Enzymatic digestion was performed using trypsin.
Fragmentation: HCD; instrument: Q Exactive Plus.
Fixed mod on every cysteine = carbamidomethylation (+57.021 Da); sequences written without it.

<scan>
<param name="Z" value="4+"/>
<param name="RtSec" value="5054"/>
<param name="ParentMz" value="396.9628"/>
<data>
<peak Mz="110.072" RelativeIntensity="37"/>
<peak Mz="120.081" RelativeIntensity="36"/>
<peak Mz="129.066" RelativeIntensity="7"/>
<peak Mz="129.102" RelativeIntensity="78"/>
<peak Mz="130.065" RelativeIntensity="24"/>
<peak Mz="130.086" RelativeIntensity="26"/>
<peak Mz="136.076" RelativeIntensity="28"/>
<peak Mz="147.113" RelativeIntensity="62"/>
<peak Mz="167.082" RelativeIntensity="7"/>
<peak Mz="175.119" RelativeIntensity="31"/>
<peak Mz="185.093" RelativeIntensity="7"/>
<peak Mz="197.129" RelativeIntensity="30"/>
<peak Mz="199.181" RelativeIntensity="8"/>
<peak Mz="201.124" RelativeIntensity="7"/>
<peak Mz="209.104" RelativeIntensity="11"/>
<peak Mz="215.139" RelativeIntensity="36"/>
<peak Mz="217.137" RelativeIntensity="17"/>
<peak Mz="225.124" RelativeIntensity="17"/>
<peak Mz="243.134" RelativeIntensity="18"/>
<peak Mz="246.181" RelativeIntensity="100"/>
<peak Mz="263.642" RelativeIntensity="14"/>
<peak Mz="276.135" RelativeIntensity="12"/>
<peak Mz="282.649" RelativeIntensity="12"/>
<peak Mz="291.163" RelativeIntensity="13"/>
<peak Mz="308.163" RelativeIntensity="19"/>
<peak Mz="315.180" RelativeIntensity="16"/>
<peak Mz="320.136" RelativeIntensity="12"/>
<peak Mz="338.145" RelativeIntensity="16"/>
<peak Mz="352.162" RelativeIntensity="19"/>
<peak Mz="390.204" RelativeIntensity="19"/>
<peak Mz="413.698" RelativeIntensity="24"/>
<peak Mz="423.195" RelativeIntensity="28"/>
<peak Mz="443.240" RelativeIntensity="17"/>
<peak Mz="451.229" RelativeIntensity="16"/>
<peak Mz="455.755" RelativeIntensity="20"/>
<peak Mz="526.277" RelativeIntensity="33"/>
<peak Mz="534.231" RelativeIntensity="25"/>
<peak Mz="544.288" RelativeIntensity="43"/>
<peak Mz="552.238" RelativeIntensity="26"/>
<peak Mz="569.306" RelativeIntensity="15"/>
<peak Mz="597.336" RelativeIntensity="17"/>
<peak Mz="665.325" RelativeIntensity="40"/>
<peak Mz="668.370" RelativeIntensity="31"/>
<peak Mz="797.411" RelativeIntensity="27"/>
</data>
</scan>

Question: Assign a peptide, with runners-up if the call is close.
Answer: KWQTMIEAHVDVK
Reliability: 90%

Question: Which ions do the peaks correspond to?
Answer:
- 110.072: immonium H
- 129.102: y1-H2O
- 130.086: y1-NH3
- 147.113: y1
- 209.104: AH internal
- 215.139: IE-CO internal
- 225.124: IE-H2O internal
- 243.134: IE internal
- 246.181: y2
- 263.642: b4-H2O^2
- 315.180: b2
- 320.136: EAH-H2O internal
- 338.145: EAH internal
- 352.162: HVD internal
- 390.204: y7-H2O^2
- 443.240: b3
- 451.229: IEAH internal
- 455.755: y8^2
- 526.277: b4-H2O
- 544.288: b4
- 597.336: y5
- 668.370: y6
- 797.411: y7

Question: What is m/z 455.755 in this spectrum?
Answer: The ion y8^2 gives the peak at m/z 455.755; it corresponds to the last 8 residues (IEAHVDVK), charge 2+.

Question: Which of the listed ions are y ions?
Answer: y1, y2, y5, y6, y7 and y8.

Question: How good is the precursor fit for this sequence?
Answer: Referenced to the computed m/z of 396.9605, the error is +5.7 ppm.